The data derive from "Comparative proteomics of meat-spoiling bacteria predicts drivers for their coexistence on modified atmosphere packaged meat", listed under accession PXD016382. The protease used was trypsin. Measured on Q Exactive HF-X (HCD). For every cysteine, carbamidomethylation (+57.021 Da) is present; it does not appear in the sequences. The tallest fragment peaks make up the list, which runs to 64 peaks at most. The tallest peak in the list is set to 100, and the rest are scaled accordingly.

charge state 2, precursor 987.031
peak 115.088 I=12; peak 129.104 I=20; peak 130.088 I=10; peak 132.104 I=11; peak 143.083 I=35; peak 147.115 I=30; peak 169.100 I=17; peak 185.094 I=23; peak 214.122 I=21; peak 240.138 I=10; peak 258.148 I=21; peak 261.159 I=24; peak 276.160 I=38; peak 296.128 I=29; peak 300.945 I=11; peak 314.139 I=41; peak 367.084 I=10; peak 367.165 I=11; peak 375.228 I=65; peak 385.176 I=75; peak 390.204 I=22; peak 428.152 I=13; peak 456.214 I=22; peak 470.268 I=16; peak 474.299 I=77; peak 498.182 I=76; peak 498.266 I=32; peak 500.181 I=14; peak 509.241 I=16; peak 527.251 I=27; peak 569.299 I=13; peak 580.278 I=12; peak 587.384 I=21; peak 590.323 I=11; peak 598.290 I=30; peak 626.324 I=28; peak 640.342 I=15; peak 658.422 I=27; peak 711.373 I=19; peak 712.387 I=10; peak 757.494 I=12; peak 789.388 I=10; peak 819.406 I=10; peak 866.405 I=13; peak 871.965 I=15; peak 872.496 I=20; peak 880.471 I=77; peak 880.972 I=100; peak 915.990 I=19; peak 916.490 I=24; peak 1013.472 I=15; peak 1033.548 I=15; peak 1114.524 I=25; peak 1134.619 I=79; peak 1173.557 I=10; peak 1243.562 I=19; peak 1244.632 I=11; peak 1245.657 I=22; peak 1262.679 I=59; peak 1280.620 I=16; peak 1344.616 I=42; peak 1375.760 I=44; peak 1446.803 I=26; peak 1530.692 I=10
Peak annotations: y16^2 M+1 (880.972), y10 (1134.619), y16^2 (880.471), y4 (474.299), int(APSE) (385.176), y3 (375.228), y11 (1262.679), y12 (1375.760), int(PSE) (314.139), y2 (276.160), b2 (143.083), int(PSEAL) (498.266), y1 (147.115), b7 (598.290), int(PSE-H2O) (296.128), int(PSEALQ) (626.324), b6 (527.251), y6 (658.422), y13 (1446.803), y17^2 M+1 (916.490), int(PS) (185.094), y11-NH3 (1245.657), y5 (587.384), b3 (214.122), y2-H2O (258.148), y1-H2O (129.104), b8 (711.373), y17^2 (915.990), int(AP) (169.100), b6-H2O (509.241), y16-NH3^2 (871.965), y7 (757.494), a2 (115.088), b7-H2O (580.278), int(AAP) (240.138), y1-NH3 (130.088)
Peptide call: AAAPSEALQFDDVAIVVEK
Reliability: confident
Could also be: none
Intensity explained: 71%
Cleavages seen: 13 of 18
Protein: Isoleucine--tRNA ligase (ileS, A0AAW9KAK8)
Location: 863-881
Taxon: Carnobacterium maltaromaticum
Stretches of unproven order: P4-E6, F10-D12